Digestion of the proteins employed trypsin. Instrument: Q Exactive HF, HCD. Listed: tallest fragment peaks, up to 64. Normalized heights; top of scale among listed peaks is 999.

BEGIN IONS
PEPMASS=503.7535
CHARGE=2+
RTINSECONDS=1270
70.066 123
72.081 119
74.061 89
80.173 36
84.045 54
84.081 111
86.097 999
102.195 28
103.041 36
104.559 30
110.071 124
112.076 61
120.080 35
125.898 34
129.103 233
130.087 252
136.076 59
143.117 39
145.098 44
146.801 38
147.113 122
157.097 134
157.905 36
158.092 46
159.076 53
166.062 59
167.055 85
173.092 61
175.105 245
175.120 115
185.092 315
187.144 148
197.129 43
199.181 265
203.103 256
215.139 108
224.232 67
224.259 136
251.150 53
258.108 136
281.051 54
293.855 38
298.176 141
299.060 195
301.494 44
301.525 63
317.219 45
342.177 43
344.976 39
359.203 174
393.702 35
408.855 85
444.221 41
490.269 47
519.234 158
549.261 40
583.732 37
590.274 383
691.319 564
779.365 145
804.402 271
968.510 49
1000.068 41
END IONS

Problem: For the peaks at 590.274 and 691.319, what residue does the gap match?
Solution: The spacing of 101.045 matches threonine (T), whose residue mass is 101.048.

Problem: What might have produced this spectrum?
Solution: TTLTAC(cam)PSR [99%]

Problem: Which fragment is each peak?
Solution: 175.12 [y1+]; 359.20 [y3+]; 519.23 [y4+]; 590.27 [y5+]; 691.32 [y6+]; 804.40 [y7+]; 203.10 [b2+]; 158.09 [y1-NH3+]; 342.18 [y3-NH3+]; 393.70 [y7-H2O++]; 444.22 [y8-H2O++]; 185.09 [b2-H2O+]; 298.18 [b3-H2O+]; 74.06 [a1+]; 175.11 [a2+]; 145.10 [internal TA-CO]; 173.09 [internal TA]; 187.14 [internal TL-CO]; 197.13 [internal TL-H2O]; 215.14 [internal TL]; 70.07 [immonium P]; 86.10 [immonium L/I]

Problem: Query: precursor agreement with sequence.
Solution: Theory gives m/z 503.7529; the error is then +1.1 ppm.

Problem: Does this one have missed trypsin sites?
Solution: No missed sites.

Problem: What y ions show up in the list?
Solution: y1, y3, y4, y5, y6 and y7.